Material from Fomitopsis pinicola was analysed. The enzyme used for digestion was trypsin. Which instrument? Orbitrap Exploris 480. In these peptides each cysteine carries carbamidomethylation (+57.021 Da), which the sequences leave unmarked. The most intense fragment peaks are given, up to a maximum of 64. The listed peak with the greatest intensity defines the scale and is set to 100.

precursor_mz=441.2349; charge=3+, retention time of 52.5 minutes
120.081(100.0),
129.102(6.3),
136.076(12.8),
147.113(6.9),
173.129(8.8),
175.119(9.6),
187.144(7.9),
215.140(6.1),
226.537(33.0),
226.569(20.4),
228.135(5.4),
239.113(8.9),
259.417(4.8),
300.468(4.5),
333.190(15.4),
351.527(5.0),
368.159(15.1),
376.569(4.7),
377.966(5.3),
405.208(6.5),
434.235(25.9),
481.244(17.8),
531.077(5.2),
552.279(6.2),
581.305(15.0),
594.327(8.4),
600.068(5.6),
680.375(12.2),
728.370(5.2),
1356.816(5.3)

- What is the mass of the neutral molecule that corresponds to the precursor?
  1320.683 Da; that is (m/z − 1.00728) times 3.

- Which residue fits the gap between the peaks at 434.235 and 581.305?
  Peak-to-peak difference 147.070; matches phenylalanine (F), residue mass 147.068.

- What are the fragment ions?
  175.119 y1 +R; 333.190 y3 +AS; 434.235 y4 +T; 581.305 y5 +F; 728.370 y6 +F; 239.113 b2 +TH; 368.159 b3 +E; 481.244 b4 +I; 594.327 b5 +I; 120.081 Imm-F

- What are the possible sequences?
  THEIIFFTASR
Conf.: 0.99

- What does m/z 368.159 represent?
  Ion b3 is the peak at m/z 368.159: the first 3 residues (THE), charge 1+.

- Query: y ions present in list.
  y1, y3, y4, y5 and y6.

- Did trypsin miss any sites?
  None were missed.